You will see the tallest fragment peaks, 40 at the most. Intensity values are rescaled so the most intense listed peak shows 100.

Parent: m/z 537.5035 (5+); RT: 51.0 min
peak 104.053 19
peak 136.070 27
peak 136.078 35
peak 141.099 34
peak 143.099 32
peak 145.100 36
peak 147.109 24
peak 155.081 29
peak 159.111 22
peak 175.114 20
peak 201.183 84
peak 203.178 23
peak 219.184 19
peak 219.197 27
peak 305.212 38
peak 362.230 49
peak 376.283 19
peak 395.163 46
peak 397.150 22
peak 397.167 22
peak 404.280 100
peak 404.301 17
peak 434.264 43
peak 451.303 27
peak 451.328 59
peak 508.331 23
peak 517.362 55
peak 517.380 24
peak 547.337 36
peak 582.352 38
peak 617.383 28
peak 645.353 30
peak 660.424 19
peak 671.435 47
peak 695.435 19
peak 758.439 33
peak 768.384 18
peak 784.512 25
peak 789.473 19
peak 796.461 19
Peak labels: 582.352 is y2 +MK(+304.21), 695.435 is y3 +L, 404.280 is b1 +(+304.21)-V, 517.362 is b2 +L, 671.435 is b4 +PG, 784.512 is b5 +L, 376.283 is a1, 104.053 is Imm-M, 305.212 is cleaved tag
Sequences that fit:
1. (+304.21)-VLPGLLGGSADLASSNMTLMK(+304.21) 0.90
Elemental formula: C103[13C]14H203N29[15N]2O35S2; Calculated monoisotopic mass: 2682.4910 Da; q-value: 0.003; Protein match: transketolase (Ahy_A02g006335, A0A445EA33); Organism: Arachis hypogaea; Neutral mass: 2682.481 Da; Stretches of unproven order: P3-G4, L6-T18, M20-K21

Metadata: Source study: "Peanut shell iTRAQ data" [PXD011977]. The sample was taken from Arachis hypogaea. Sample details: run type: fraction series; material: shell; extract: high-pH reversed-phase peptide fraction; itraq channels: mixed treatment conditions. Cleaved with trypsin. Acquisition instrument: TripleTOF 5600.